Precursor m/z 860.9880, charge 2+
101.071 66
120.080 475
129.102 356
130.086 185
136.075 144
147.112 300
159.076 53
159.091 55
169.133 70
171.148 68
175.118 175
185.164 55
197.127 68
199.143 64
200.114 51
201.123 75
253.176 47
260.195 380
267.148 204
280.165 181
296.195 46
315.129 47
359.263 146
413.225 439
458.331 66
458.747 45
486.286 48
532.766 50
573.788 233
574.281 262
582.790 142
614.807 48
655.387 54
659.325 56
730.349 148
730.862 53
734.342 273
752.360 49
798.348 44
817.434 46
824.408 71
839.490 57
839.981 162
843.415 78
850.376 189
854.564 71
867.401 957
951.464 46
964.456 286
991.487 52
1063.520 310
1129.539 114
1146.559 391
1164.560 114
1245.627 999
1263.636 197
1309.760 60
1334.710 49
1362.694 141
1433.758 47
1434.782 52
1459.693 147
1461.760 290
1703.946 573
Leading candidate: (carb)-RNVPQNDPVTVVVLK (confidence 0.75)
Fragment assignments: 1245.627: b11-H2O | 867.401: b7 | 413.225: b3 | 1146.559: b10-H2O | 260.195: y2 | 129.102: y1-H2O | 1063.520: b9 | 147.112: y1 | 1461.760: b13 | 964.456: b8 | 574.281: b10-NH3++ | 573.788: b10-H2O++ | 1263.636: b11 | 850.376: b7-NH3 | 130.086: y1-NH3 | 359.263: y3 | 582.790: b10++ | 1362.694: b12 | 1164.560: b10 | 201.123: internal-VT | 854.564: y8 | 169.133: internal-VP-CO | 171.148: internal-VV-CO | 197.127: internal-VP | 458.331: y4 | 101.071: Q immonium | 199.143: internal-VV | 200.114: b1 | 1334.710: a12

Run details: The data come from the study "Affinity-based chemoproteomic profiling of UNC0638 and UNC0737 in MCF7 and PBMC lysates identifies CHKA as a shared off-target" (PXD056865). Organism of origin: Homo sapiens. Affinity-based chemoproteomics was used to find protein targets of the G9a/GLP inhibitor UNC0638 and its inactive control UNC0737. A biotinylated UNC0638 analogue on streptavidin beads enriched binders from MCF7 or PBMC lysates pre-incubated with DMSO, UNC0638 or UNC0737 as competitors. Conditions of this sample: strain: peripheral blood mononuclear cells; material: whole cell lysate; extract: affinity pull-down on immobilised UNC0965 (biotinylated UNC0638). Enzymatic digestion was performed using trypsin. Instrument used: Q Exactive. Fragments with a clear isotope pattern were recalculated as singly charged ions.